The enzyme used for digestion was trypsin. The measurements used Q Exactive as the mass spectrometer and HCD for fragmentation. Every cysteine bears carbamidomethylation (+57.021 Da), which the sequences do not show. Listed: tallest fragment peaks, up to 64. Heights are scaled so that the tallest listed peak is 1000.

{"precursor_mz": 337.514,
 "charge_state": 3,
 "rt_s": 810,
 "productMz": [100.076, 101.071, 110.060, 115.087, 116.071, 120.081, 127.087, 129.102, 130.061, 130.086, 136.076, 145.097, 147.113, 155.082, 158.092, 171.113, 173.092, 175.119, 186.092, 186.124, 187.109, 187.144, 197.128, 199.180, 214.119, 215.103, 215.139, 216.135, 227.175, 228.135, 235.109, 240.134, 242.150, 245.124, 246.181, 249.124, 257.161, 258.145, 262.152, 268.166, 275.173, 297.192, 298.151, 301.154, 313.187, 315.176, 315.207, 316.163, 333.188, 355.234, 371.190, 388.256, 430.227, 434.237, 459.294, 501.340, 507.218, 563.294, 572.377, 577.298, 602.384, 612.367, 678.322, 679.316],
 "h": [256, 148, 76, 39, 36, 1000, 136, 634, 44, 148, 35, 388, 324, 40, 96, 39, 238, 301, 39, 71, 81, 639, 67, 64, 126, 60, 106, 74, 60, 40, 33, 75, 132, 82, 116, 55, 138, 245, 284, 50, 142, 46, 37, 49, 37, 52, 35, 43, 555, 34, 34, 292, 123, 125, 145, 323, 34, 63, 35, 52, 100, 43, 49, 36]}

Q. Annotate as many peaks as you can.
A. 175.119: y_1 +R, 262.152: y_2 +S, 333.188: y_3 +A, 434.237: y_4 +T, 216.135: b_2 +SK, 315.207: b_3 +V, 430.227: b_4 +D, 577.298: b_5 +F, 158.092: y_1-NH3, 245.124: y_2-NH3, 315.176: y_3-H2O, 316.163: y_3-NH3, 563.294: y_5-H2O, 678.322: y_6-H2O, 297.192: b_3-H2O, 120.081: immonium F

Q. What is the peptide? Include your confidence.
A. SKVDFTASR
Certainty: 99%
Runners-up: none

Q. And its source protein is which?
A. Apolipoprotein B-100 (LOC106571178, A0A1S3M854), residues 1566 to 1574.

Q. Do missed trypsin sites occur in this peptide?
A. Missed sites: 1, after K2.